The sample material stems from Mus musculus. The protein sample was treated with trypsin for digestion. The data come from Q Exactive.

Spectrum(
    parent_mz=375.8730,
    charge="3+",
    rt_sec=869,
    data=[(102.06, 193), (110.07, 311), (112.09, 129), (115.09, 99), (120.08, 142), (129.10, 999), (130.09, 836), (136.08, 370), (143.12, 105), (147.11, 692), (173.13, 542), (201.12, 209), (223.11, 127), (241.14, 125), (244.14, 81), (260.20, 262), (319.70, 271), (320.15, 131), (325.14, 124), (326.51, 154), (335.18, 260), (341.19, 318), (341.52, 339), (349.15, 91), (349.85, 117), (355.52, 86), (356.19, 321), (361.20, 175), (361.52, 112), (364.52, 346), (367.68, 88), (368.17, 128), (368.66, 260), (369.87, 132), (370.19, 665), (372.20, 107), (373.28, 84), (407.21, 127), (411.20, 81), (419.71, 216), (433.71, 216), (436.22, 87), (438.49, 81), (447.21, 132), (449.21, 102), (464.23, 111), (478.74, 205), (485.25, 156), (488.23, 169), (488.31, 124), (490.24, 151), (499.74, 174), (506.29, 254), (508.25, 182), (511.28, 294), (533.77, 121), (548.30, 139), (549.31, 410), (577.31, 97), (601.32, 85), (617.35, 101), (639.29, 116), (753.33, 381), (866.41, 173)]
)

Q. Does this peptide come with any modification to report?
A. No, none.

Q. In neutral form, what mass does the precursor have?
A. Computed: 1124.597 Da. Method: (m/z − 1.00728) × 3.

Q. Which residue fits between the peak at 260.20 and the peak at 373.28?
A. They sit 113.08 apart, and that matches leucine or isoleucine (L/I) (residue mass 113.08).

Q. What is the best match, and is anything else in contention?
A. NTRHEDILK [0.99]

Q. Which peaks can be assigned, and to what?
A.
* 129.10 = y1-H2O
* 130.09 = y1-NH3
* 147.11 = y1
* 370.19 = precursor-NH3+++
* 753.33 = b6
* 110.07 = immonium H
* 260.20 = y2
* 368.66 = b6-NH3++
* 506.29 = y8++
* 433.71 = b7++
* 102.06 = immonium E
* 866.41 = b7
* 490.24 = b8++
* 369.87 = precursor-H2O+++
* 112.09 = immonium R-NH3
* 368.17 = b6-H2O++
* 488.31 = y4
* 372.20 = b3
* 617.35 = y5
* 373.28 = y3

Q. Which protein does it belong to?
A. Sperm equatorial segment protein 1 (Spesp1, Q9D5A0), residues 253 to 261.

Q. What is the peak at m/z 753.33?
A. The peak at m/z 753.33 is the ion b6, which here means the first 6 residues (NTRHED), charge 1+.

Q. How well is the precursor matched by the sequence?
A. m/z calculated: 375.8719. Resulting error: +3.0 ppm.